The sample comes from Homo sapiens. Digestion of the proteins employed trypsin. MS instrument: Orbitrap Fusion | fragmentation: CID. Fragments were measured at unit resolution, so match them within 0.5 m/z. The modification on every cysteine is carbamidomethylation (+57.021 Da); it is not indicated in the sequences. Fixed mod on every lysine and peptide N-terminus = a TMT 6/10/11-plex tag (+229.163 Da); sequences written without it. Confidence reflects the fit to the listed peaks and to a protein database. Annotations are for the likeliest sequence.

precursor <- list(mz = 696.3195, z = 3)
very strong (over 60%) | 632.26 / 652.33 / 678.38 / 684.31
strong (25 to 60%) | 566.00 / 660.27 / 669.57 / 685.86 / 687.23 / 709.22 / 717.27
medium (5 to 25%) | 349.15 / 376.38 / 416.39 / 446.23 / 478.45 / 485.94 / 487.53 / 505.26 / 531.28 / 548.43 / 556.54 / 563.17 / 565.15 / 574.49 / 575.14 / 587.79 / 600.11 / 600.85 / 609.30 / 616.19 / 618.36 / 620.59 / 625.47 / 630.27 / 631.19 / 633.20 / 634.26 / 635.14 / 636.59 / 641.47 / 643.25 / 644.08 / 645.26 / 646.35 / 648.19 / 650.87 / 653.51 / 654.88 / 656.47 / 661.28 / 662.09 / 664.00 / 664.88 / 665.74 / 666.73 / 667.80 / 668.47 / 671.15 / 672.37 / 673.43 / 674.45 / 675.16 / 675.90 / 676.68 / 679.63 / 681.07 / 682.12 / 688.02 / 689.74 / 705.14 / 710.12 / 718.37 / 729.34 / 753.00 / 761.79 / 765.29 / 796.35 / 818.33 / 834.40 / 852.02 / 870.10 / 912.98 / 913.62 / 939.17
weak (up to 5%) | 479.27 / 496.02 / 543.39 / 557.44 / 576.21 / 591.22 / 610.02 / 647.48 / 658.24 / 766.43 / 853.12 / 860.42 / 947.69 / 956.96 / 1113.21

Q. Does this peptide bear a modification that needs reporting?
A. None.

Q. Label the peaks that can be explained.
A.
y3 +SSR	349.15
y5 +SE	565.15
y6 +S	652.33
y7 +L	765.29
y13²⁺	685.86
y14²⁺ +S	729.34
b2 +SE	446.23
b4 +PS	630.27
b5 +S	717.27
b10²⁺	618.36
b13²⁺ +SLS	761.79
b9-H2O²⁺	566.00
b10-H2O²⁺	609.30
b12-H2O²⁺	709.22
b4+i	631.19
y6+i	653.51
y7+i	766.43

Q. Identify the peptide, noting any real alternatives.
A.
1) SEPSSPCSSSSLSSESSR, probability 99%

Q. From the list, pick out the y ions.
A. y3, y5, y6, y7, y13 and y14.

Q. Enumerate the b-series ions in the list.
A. b2, b4, b5, b10 and b13.

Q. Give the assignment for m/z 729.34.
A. The ion y14²⁺ gives the peak at m/z 729.34; it corresponds to the last 14 residues (SPCSSSSLSSESSR), charge 2+.